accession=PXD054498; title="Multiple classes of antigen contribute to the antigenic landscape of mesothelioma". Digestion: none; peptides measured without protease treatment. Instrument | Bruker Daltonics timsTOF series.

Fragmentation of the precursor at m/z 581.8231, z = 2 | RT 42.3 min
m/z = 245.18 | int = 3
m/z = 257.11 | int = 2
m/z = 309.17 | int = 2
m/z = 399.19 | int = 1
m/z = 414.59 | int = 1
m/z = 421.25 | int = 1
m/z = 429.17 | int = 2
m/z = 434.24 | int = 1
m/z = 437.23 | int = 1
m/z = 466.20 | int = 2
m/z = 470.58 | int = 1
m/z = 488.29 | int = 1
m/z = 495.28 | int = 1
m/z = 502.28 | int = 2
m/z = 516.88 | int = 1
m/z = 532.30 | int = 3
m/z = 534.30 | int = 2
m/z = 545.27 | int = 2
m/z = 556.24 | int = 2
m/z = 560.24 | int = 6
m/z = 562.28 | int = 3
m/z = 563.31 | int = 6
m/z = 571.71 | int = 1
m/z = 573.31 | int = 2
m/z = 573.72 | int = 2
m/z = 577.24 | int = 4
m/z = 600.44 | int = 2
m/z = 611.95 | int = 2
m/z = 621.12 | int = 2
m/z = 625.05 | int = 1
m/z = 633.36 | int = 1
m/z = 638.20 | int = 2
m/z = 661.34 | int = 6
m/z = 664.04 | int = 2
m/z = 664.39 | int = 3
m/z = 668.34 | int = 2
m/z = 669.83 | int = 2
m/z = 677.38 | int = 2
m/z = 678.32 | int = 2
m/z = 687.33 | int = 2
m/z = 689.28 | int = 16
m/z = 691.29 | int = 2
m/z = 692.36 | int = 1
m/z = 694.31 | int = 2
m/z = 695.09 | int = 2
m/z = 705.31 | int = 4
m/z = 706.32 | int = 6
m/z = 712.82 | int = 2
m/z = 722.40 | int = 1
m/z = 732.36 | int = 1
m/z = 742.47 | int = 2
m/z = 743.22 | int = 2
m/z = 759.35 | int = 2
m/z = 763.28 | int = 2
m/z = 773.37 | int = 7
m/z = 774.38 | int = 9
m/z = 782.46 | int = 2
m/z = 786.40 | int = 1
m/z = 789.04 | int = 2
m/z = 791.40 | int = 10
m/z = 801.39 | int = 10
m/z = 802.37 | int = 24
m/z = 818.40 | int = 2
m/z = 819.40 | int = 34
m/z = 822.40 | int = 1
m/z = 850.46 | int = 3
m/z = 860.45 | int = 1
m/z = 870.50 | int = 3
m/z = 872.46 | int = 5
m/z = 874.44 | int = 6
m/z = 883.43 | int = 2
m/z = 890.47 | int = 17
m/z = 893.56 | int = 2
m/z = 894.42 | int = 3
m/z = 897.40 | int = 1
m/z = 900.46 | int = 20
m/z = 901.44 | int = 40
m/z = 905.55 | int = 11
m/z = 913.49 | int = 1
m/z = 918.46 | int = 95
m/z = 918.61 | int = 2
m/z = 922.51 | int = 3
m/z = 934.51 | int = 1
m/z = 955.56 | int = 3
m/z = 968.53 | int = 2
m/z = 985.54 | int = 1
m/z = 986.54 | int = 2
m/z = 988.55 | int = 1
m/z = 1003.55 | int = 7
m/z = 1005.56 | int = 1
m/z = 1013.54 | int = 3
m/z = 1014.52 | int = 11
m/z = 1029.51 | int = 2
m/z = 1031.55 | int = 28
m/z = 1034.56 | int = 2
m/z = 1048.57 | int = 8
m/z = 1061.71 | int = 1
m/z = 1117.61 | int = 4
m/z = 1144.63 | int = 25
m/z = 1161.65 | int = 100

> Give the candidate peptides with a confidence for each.
QEYRELVLL
Confidence in the match: high

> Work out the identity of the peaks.
245.18 -> y2, 742.47 -> y6, 905.55 -> y7, 1034.56 -> y8, 706.32 -> b5, 819.40 -> b6, 918.46 -> b7, 1031.55 -> b8, 560.24 -> b4-NH3, 689.28 -> b5-NH3, 801.39 -> b6-H2O, 802.37 -> b6-NH3, 900.46 -> b7-H2O, 901.44 -> b7-NH3, 1013.54 -> b8-H2O, 1014.52 -> b8-NH3, 678.32 -> a5, 791.40 -> a6, 890.47 -> a7, 1003.55 -> a8, 573.31 -> precursor-NH3++

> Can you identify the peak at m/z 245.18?
That's y2 at m/z 245.18, in other words the last 2 residues (LL), charge 1+.